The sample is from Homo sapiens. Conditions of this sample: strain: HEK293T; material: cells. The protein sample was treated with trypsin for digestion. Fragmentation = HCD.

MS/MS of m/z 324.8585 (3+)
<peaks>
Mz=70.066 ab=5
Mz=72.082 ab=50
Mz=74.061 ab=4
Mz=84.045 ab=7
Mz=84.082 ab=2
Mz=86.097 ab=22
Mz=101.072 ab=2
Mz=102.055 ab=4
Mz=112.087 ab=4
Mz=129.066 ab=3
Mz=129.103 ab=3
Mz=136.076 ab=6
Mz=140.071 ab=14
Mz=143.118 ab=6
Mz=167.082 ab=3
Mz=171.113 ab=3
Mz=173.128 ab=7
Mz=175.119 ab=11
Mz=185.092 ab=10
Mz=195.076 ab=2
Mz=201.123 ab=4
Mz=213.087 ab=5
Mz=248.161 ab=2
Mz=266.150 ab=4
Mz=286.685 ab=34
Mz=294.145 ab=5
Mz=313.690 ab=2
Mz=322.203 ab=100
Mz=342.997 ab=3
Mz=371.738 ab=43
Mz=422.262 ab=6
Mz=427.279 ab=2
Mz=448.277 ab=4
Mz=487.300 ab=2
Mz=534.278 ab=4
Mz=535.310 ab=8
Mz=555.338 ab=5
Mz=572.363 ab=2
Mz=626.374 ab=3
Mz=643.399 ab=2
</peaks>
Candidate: ETVAGALRR, probability 99%
PTMs: none
Elemental formula: C40H73N15O13
Mass error: +2.5 ppm
Explained intensity: 82%
Ion assignments: 72.082 -> V immonium | 74.061 -> T immonium | 84.045 -> E-H2O immonium | 86.097 -> L/I immonium | 101.072 -> internal AG-CO | 102.055 -> a_1 | 112.087 -> R-NH3 immonium | 129.066 -> internal AG | 143.118 -> internal VA-CO | 171.113 -> internal VA | 173.128 -> internal TV-CO | 175.119 -> y_1 | 201.123 -> internal TV | 213.087 -> b_2-H2O | 248.161 -> y_7³⁺ | 286.685 -> y_5²⁺ | 313.690 -> y_6-NH3²⁺ | 322.203 -> y_6²⁺ | 371.738 -> y_7²⁺ | 422.262 -> y_8²⁺ | 427.279 -> y_3-NH3 | 555.338 -> y_5-NH3 | 572.363 -> y_5 | 626.374 -> y_6-NH3 | 643.399 -> y_6